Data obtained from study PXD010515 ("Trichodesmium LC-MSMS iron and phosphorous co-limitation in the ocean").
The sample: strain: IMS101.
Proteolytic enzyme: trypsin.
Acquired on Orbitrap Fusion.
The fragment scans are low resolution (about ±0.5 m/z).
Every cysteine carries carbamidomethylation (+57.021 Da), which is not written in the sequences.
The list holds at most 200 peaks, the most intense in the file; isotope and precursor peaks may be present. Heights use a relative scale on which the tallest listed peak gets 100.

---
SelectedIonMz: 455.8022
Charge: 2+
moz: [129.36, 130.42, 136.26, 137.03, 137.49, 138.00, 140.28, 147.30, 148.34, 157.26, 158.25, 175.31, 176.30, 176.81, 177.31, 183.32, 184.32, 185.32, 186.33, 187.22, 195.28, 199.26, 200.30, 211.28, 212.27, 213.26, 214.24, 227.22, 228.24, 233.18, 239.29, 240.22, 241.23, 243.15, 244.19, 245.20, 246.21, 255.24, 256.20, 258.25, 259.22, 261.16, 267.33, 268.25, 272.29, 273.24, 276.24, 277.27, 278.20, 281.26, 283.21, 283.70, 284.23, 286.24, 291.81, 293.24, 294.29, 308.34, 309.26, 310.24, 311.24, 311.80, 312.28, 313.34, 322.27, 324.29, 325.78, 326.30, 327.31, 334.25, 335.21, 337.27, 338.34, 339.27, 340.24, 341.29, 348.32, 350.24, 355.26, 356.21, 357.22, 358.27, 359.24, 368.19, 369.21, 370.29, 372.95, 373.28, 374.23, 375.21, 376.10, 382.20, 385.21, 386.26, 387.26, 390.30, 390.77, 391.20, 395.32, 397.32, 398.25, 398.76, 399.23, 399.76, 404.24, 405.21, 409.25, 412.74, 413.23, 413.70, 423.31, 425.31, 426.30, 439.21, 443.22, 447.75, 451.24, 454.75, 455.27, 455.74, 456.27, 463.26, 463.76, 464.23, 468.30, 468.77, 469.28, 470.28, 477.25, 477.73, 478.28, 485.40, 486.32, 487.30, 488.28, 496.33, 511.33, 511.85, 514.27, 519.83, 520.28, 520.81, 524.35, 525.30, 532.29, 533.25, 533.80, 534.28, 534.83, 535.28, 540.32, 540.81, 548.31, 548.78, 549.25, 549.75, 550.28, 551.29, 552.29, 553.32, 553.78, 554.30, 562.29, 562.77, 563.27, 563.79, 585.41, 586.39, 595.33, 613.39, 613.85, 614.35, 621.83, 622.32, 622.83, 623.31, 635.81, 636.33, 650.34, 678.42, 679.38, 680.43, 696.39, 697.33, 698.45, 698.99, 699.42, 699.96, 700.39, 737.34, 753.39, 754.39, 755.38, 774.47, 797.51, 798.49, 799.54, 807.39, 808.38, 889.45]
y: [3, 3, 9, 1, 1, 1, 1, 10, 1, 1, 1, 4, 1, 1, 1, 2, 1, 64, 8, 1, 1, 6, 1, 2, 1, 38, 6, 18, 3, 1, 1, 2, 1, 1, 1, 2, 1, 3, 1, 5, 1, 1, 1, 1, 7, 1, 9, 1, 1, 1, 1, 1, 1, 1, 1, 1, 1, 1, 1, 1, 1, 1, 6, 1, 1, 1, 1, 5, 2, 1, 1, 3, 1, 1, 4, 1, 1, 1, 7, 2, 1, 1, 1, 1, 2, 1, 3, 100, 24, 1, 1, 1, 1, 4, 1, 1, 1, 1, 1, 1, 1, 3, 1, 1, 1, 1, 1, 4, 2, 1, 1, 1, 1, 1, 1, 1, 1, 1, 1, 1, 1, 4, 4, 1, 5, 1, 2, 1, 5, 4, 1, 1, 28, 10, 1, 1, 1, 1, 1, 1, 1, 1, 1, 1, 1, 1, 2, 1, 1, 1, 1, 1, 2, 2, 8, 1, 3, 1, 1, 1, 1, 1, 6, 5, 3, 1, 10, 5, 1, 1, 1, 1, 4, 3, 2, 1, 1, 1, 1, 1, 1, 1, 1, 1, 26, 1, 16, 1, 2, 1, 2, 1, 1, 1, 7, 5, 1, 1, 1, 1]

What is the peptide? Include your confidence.
IVLVLPEK
Est. probability: 99%
Could also be: none

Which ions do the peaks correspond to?
  147.30 y_1+
  276.24 y_2+
  373.28 y_3+
  486.32 y_4+
  585.41 y_5+
  698.45 y_6+
  797.51 y_7+
  213.26 b_2+
  326.30 b_3+
  258.25 y_2-H2O+
  355.26 y_3-H2O+
  468.30 y_4-H2O+
  185.32 a_2+
  356.21 y_3-H2O+ M+1
  374.23 y_3+ M+1
  487.30 y_4+ M+1
  586.39 y_5+ M+1

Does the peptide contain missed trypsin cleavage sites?
Zero missed sites.